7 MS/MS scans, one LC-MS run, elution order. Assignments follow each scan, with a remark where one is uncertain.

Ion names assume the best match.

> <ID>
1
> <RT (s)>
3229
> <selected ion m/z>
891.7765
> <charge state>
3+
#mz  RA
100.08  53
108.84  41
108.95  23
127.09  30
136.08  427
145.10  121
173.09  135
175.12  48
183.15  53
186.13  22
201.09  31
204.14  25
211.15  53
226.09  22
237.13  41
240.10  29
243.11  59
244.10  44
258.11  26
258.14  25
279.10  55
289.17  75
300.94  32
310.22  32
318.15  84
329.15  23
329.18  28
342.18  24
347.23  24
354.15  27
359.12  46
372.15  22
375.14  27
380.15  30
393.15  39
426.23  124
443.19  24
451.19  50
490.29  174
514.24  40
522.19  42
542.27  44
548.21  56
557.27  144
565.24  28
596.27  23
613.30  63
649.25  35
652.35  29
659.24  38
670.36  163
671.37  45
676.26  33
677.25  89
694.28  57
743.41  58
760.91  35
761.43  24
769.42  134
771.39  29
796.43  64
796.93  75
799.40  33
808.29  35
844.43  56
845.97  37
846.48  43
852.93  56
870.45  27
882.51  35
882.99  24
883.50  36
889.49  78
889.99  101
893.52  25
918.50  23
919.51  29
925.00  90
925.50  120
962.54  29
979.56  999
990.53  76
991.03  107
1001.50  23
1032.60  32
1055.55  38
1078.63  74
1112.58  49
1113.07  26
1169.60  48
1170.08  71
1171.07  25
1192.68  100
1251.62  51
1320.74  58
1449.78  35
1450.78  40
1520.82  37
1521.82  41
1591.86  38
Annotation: 175.12: y1 +R | 289.17: y2 +N | 426.23: y3 +H | 557.27: y4 +M | 670.36: y5 +L | 769.42: y6 +V | 882.51: y7 +I | 979.56: y8 +P | 490.29: y8 2+ | 1078.63: y9 +V | 1192.68: y10 +N | 1320.74: y11 +Q | 1449.78: y12 +E | 1520.82: y13 +A | 760.91: y13 2+ | 1591.86: y14 +A | 796.43: y14 2+ | 845.97: y15 2+ +V | 889.49: y16 2+ +S | 925.00: y17 2+ +A | 990.53: y18 2+ +M | 173.09: b2 +AT | 451.19: b4 +YD | 565.24: b5 +N | 694.28: b6 +E | 962.54: y8-NH3 | 318.15: b3-H2O | 548.21: b5-NH3 | 676.26: b6-H2O | 677.25: b6-NH3 | 808.29: b7-NH3 | 145.10: a2 | 183.15: internal-PI-CO | 201.09: internal-AE | 211.15: internal-PI | 226.09: internal-NE-H2O | 240.10: internal-EQ-H2O | 243.11: internal-QN | 244.10: internal-NE | 258.11: internal-EQ | 279.10: internal-YD | 310.22: internal-VPI | 329.18: internal-ASVA | 342.18: internal-QNV | 354.15: internal-EQN-H2O | 359.12: internal-DNE | 372.15: internal-EQN | 375.14: internal-NEM | 380.15: internal-TYD | 393.15: internal-YDN | 522.19: internal-YDNE | 136.08: imm. Y | 796.93: y14 2+ isotope | 846.48: y15 2+ isotope | 889.99: y16 2+ isotope | 925.50: y17 2+ isotope | 991.03: y18 2+ isotope | 1450.78: y12 isotope | 1521.82: y13 isotope
Likeliest peptide: ATYDNEMASVAAEQNVPIVLMHNR (99%)
Modified residues: none | Precursor error: +14.6 ppm | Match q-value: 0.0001 | Protein match: Dihydropteroate synthase (folP, A0A2X0SDD4) | Taxon: Brochothrix thermosphacta

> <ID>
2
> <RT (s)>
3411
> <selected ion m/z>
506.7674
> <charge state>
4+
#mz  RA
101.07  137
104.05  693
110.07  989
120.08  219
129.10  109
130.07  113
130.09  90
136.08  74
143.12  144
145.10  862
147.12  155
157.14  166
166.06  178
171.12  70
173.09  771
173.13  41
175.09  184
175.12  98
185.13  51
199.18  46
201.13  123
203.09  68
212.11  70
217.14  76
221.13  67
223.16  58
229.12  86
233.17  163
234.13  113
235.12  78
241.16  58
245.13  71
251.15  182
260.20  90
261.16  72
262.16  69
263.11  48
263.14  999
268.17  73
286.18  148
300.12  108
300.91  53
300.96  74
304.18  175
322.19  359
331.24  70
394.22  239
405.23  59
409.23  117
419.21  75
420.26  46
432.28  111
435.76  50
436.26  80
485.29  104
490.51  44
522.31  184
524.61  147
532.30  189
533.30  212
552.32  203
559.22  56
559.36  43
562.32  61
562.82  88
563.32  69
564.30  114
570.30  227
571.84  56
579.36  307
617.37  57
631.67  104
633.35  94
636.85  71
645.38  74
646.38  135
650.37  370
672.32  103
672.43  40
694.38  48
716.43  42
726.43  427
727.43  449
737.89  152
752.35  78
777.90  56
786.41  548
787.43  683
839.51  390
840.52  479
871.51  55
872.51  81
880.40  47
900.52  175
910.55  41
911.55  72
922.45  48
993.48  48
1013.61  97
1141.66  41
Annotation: 175.12: y1 +R | 262.16: y2 +S | 409.23: y3 +F | 522.31: y4 +L | 650.37: y5 +Q | 787.43: y6 +H | 394.22: y6 2+ | 263.14: y6 3+ | 900.52: y7 +I | 1013.61: y8 +L | 1141.66: y9 +Q | 636.85: y10 2+ +M | 694.38: y11 2+ +D | 737.89: y12 2+ +S | 786.41: y13 2+ +P | 524.61: y13 3+ | 570.30: y14 3+ +H | 631.67: y16 3+ +AI | 203.09: b2 +MA | 752.35: b7 | 245.13: y2-NH3 | 633.35: y5-NH3 | 562.32: y9-H2O 2+ | 562.82: y9-NH3 2+ | 777.90: y13-NH3 2+ | 175.09: a2 | 157.14: internal-AI-CO | 185.13: internal-AI | 223.16: internal-IH-CO | 233.17: internal-LF-CO | 235.12: internal-HP | 251.15: internal-IH | 261.16: internal-LF | 300.12: internal-PSD | 322.19: internal-AIH | 559.22: internal-PSDMQ | 101.07: imm. Q | 104.05: imm. M | 110.07: imm. H | 120.08: imm. F
Likeliest peptide: MAIHPSDMQLIHQLFSR (99%)
Modified residues: none | Precursor error: +13.5 ppm | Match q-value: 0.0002 | Protein match: Heat-inducible transcription repressor HrcA (hrcA, A0A1D2JWR9) | Taxon: Brochothrix thermosphacta

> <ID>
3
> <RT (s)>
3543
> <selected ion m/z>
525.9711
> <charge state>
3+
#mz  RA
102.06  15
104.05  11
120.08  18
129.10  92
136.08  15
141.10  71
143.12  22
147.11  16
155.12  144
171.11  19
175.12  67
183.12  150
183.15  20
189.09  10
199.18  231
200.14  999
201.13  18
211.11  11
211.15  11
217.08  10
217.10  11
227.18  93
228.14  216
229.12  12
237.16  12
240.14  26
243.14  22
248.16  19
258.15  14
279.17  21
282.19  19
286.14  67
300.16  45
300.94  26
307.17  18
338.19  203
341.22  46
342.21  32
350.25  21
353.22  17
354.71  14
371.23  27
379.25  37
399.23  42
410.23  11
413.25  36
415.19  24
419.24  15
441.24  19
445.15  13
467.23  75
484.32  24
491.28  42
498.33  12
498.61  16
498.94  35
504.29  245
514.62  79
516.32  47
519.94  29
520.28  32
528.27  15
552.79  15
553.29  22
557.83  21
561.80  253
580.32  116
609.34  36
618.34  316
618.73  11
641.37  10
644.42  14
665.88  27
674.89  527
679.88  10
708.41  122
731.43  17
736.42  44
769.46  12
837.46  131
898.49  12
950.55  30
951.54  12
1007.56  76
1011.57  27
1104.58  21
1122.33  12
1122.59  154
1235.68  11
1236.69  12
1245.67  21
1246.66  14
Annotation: 175.12: y1 +R | 338.19: y2 +Y | 467.23: y3 +E | 580.32: y4 +L | 708.41: y5 +K | 354.71: y5 2+ | 837.46: y6 +E | 950.55: y7 +L | 1007.56: y8 +G | 504.29: y8 2+ | 1122.59: y9 +D | 561.80: y9 2+ | 1235.68: y10 +L | 618.34: y10 2+ | 674.89: y11 2+ +L | 731.43: y12 2+ +I | 228.14: b2 +NI | 341.22: b3 +L | 410.23: y6-H2O 2+ | 1104.58: y9-H2O | 552.79: y9-H2O 2+ | 553.29: y9-NH3 2+ | 609.34: y10-H2O 2+ | 665.88: y11-H2O 2+ | 211.11: b2-NH3 | 200.14: a2 | 143.12: internal-GL-CO | 171.11: internal-GL | 199.18: internal-IL-CO | 201.13: internal-LD-CO | 227.18: internal-IL | 229.12: internal-LD | 240.14: internal-EK-H2O | 243.14: internal-LE | 258.15: internal-EK | 286.14: internal-LDG | 300.16: internal-GLE | 342.21: internal-LLD | 353.22: internal-LEK-H2O | 371.23: internal-LEK | 399.23: internal-LLDG | 415.19: internal-DGLE | 484.32: internal-LEKL | 102.06: imm. E | 136.08: imm. Y | 1236.69: y10 isotope
Likeliest peptide: NILLDGLEKLEYR (99%)
Modified residues: none | Precursor error: +15.6 ppm | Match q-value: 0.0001 | Protein match: Glutamine--fructose-6-phosphate aminotransferase [isomerizing] (glmS, A0A2X0QFP9) | Taxon: Brochothrix thermosphacta

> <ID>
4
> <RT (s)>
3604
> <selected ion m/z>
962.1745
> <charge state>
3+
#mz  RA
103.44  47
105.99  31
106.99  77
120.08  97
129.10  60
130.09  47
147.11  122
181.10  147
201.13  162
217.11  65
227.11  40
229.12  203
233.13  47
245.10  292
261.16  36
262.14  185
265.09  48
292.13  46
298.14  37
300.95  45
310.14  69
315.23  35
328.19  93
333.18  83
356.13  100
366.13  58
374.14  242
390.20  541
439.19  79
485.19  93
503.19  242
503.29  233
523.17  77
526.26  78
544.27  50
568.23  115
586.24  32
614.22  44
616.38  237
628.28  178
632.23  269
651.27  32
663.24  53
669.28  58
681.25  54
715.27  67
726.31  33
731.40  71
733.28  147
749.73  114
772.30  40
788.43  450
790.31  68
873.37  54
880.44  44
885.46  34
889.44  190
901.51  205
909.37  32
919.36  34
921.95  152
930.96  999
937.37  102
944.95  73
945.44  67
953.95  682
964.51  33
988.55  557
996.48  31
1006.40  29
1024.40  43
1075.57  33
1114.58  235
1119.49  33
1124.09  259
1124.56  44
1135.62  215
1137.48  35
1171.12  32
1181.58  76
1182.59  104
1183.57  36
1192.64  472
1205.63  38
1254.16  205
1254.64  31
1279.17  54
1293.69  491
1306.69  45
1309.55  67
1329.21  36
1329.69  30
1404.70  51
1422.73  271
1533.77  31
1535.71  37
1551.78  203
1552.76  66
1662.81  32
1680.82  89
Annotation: 147.11: y1 +K | 261.16: y3 +GG | 1114.58: y21 2+ | 1171.12: y22 2+ +L | 1279.17: y24 2+ +SE | 229.12: b2 +DI | 328.19: b3 +V | 544.27: b5 +SE | 129.10: y1-H2O | 130.09: y1-NH3 | 526.26: b5-H2O | 1124.56: b21-NH3 2+ | 1254.64: b23-NH3 2+ | 201.13: a2 | 120.08: imm. F
Likeliest peptide: DIVSELPGAMIVHKDEWGADTFLVGGK (60%)
Apparently also in the isolation window: M(ox)PEEETGFSLGDLLGADK/2 at m/z 962.96, with 245.10: b2 | 262.14: y2 | 333.18: y3 | 374.14: b3 | 390.20: y4 | 503.19: b4 | 503.29: y5 | 616.38: y6 | 632.23: b5 | 731.40: y7 | 733.28: b6 | 788.43: y8 | 790.31: b7 | 901.51: y9 | 937.37: b8 | 988.55: y10 | 1024.40: b9 | 1135.62: y11 | 1192.64: y12 | 1293.69: y13 | 1422.73: y14 | 1535.71: b14 | 1551.78: y15 | 1680.82: y16

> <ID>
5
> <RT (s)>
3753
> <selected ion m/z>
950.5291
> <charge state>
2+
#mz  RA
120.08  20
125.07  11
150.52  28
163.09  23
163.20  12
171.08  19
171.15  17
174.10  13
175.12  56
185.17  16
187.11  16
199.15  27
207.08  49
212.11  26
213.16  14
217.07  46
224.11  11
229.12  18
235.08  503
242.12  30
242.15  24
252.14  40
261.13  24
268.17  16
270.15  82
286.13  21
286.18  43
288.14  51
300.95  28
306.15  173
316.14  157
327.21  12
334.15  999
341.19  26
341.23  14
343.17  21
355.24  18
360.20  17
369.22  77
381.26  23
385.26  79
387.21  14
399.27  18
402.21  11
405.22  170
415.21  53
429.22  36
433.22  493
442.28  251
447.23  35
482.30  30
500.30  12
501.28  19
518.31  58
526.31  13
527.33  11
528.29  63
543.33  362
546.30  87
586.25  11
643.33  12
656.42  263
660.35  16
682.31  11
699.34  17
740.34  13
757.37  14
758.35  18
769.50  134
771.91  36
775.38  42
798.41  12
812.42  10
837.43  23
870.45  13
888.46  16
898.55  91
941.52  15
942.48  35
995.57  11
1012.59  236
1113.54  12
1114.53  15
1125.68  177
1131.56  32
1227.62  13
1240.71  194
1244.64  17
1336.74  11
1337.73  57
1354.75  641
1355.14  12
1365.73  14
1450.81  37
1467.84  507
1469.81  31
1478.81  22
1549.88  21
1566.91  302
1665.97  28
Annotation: 175.12: y1 +R | 385.26: y3 +PL | 442.28: y4 +G | 543.33: y5 +T | 656.42: y6 +I | 769.50: y7 +I | 898.55: y8 +E | 1012.59: y9 +N | 1125.68: y10 +L | 1240.71: y11 +D | 1354.75: y12 +N | 1467.84: y13 +I | 1566.91: y14 +V | 1665.97: y15 +V | 235.08: b2 +M(ox)S | 334.15: b3 +V | 433.22: b4 +V | 546.30: b5 +I | 660.35: b6 +N | 775.38: b7 +D | 888.46: b8 +L | 1131.56: b10 +NE | 1244.64: b11 +I | 526.31: y5-NH3 | 995.57: y9-NH3 | 1336.74: y12-H2O | 1337.73: y12-NH3 | 1450.81: y13-NH3 | 1549.88: y14-NH3 | 171.08: b2-CH4SO | 217.07: b2-H2O | 270.15: b3-CH4SO | 316.14: b3-H2O | 369.22: b4-CH4SO | 415.21: b4-H2O | 482.30: b5-CH4SO | 528.29: b5-H2O | 757.37: b7-H2O | 758.35: b7-NH3 | 870.45: b8-H2O | 1113.54: b10-H2O | 1114.53: b10-NH3 | 207.08: a2 | 306.15: a3 | 405.22: a4 | 518.31: a5 | 941.52: precursor-H2O 2+ | 171.15: internal-VV-CO | 185.17: internal-VI-CO | 187.11: internal-SV | 199.15: internal-VV | 213.16: internal-VI | 229.12: internal-DL | 268.17: internal-GPL | 286.18: internal-SVV | 327.21: internal-VIN | 343.17: internal-IND | 399.27: internal-SVVI
Likeliest peptide: M(ox)SVVINDLNEIITGPLR (99%)
Modified residues: oxidation on M1 | Precursor error: +15.8 ppm | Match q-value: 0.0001 | Protein match: UPF0342 protein BTBSAS_90085 (yheA, A0A1D2L2L8) | Taxon: Brochothrix thermosphacta

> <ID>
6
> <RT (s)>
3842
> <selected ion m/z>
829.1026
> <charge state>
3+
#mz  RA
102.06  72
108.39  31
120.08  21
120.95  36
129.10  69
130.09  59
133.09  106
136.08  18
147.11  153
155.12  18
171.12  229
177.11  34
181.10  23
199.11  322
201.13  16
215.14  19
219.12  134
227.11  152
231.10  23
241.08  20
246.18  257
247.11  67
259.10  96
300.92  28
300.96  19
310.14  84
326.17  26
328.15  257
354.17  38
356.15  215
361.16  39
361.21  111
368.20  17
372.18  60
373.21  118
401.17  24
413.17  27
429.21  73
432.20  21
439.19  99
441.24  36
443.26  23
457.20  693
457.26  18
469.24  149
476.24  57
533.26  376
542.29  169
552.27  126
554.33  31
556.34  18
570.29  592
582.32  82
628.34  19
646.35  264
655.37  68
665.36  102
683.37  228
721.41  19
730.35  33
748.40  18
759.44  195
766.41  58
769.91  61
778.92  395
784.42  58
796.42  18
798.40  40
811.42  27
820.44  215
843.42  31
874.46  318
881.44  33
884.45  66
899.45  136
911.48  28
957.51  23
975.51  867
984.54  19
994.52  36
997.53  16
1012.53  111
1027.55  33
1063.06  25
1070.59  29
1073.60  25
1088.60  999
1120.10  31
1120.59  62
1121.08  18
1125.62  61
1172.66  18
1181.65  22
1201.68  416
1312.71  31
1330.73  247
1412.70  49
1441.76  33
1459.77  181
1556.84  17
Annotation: 147.11: y1 +K | 373.21: y3 +PE | 884.45: y8 | 997.53: y9 +L | 1181.65: y11 +AL | 1027.55: y19 2+ | 1063.06: y20 2+ +A | 1120.10: y21 2+ +N | 247.11: b2 +M(ox)V | 361.16: b3 +N | 432.20: b4 +A | 129.10: y1-H2O | 130.09: y1-NH3 | 582.32: y11-H2O 2+ | 368.20: b4-CH4SO | 219.12: a2 | 102.06: imm. E | 120.08: imm. F | 1120.59: y21 2+ isotope
Likeliest peptide: M(ox)VNAGALFAEFHALLPADEVPEK (90%)
Modified residues: oxidation on M1 | Precursor error: +20.1 ppm | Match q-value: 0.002 | Protein match: Peptidase T (pepT, A0A1D2LGF3) | Taxon: Brochothrix thermosphacta
Apparently also in the isolation window: TPEEILTDILGDDVK/2 at m/z 829.44, with 199.11: b2 | 246.18: y2 | 328.15: b3 | 361.21: y3 | 457.20: b4 | 476.24: y4 | 533.26: y5 | 570.29: b5 | 646.35: y6 | 683.37: b6 | 759.44: y7 | 784.42: b7 | 874.46: y8 | 899.45: b8 | 975.51: y9 | 1012.53: b9 | 1088.60: y10 | 1125.62: b10 | 1201.68: y11 | 1330.73: y12 | 1412.70: b13 | 1459.77: y13

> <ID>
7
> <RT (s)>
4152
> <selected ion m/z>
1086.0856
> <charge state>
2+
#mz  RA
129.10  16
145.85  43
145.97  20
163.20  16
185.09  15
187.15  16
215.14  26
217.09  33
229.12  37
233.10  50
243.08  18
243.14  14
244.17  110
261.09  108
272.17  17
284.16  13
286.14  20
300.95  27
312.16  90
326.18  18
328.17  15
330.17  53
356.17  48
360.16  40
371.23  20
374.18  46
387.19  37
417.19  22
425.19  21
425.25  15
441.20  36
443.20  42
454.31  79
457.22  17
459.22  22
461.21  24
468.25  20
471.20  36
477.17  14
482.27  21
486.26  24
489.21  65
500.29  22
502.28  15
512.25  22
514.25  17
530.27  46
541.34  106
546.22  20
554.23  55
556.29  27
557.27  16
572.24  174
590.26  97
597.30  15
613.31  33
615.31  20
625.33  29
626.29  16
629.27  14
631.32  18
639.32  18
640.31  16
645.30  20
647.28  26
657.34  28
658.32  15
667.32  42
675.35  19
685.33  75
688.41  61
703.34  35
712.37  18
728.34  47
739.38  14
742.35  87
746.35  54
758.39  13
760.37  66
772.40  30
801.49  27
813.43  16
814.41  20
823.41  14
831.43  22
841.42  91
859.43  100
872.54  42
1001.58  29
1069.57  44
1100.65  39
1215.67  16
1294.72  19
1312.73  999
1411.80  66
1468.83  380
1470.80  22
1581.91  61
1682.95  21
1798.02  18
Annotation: 244.17: y2 +PK | 454.31: y4 +PI | 541.34: y5 +S | 688.41: y6 +F | 801.49: y7 +L | 872.54: y8 +A | 1001.58: y9 +E | 1100.65: y10 +V | 1215.67: y11 +D | 1312.73: y12 +P | 1411.80: y13 +V | 1468.83: y14 +G | 1581.91: y15 +I | 1682.95: y16 +T | 261.09: b2 +EM | 374.18: b3 +L | 489.21: b4 +D | 590.26: b5 +T | 703.34: b6 +I | 760.37: b7 +G | 859.43: b8 +V | 129.10: y1-H2O | 1294.72: y12-H2O | 243.08: b2-H2O | 356.17: b3-H2O | 471.20: b4-H2O | 572.24: b5-H2O | 685.33: b6-H2O | 742.35: b7-H2O | 841.42: b8-H2O | 233.10: a2 | 461.21: a4 | 675.35: a6 | 185.09: internal-SP | 187.15: internal-TI-CO | 215.14: internal-TI | 217.09: internal-DT | 229.12: internal-LD | 272.17: internal-TIG | 312.16: internal-VPD | 330.17: internal-LDT | 360.16: internal-MLD | 371.23: internal-TIGV | 387.19: internal-DTIG | 441.20: internal-PDVE | 512.25: internal-PDVEA | 625.33: internal-PDVEAL
Likeliest peptide: EMLDTIGVPDVEALFSPIPK (99%)
Modified residues: none | Precursor error: +15.4 ppm | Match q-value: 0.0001 | Protein match: Probable glycine dehydrogenase (decarboxylating) subunit 1 (gcvPA, A0A1D2LBI4) | Taxon: Brochothrix thermosphacta

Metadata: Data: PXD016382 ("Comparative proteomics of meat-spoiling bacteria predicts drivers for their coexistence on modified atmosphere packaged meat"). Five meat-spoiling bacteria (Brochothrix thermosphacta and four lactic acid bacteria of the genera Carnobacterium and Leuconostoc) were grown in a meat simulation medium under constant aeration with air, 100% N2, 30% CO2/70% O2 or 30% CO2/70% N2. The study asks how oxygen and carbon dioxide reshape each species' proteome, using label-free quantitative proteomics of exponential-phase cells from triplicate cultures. Sample conditions: material: bacterial cells; medium: meat simulation medium; time: exponential growth phase. The protease here was trypsin. Fragmentation by HCD; spectra measured on Q Exactive HF-X.